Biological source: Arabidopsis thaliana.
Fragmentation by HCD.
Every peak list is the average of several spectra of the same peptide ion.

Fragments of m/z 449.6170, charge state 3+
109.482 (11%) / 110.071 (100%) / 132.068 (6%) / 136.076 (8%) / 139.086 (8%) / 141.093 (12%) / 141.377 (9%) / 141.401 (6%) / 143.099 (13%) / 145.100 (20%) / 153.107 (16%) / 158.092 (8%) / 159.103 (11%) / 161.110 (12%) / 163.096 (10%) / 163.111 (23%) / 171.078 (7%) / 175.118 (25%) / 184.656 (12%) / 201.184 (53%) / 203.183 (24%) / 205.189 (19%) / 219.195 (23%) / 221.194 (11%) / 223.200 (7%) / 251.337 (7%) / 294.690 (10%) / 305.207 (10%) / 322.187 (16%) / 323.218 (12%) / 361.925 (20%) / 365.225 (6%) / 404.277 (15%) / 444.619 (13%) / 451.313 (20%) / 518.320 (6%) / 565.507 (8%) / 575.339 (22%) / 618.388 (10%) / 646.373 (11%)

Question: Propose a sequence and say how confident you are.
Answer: [iTRAQ8plex]-VNGAIHK[iTRAQ8plex] (very high, 99%)

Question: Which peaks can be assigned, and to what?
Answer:
ion	m/z
imm. H	110.07
y2++	294.69
whole tag	305.21
int AIH	322.19
b1	404.28
y1	451.31
b2	518.32
b3	575.34
a4	618.39
b4	646.37

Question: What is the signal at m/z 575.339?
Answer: Peak m/z 575.339 -> b3: the first 3 residues (VNG), charge 1+.

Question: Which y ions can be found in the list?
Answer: y1 and y2.